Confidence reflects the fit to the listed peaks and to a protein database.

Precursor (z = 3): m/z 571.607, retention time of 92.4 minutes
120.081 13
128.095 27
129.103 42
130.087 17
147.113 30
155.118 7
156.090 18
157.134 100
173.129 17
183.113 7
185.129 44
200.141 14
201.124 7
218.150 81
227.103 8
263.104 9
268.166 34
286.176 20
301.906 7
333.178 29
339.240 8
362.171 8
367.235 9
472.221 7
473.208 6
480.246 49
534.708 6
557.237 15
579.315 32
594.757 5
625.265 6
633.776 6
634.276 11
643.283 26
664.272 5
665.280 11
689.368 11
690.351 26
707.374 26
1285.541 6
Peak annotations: y1 (147.11) | y2 (218.15) | y3 (333.18) | y4 (480.25) | y5 (579.32) | y6 (707.37) | b2 (185.13) | b3 (286.18) | y1-H2O (129.10) | y1-NH3 (130.09) | y2-H2O (200.14) | y2-NH3 (201.12) | y6-H2O (689.37) | y6-NH3 (690.35) | b3-H2O (268.17) | b4-H2O (367.24) | a2 (157.13) | internal FD (263.10) | internal VFD (362.17) | Imm-F (120.08)
Best match: ALTVPELTQQVFDAK, carrying an iron(III) ion in place of three protons (+52.911 Da) at an undetermined site (high, 90%)
Organism: Homo sapiens
Neutral mass: 1711.799 Da

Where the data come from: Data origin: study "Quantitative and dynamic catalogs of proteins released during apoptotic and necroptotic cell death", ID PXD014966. Source species: Homo sapiens. Recorded for this sample: time: 3 h; method: label-free. Enzyme: trypsin. Fragmentation: HCD.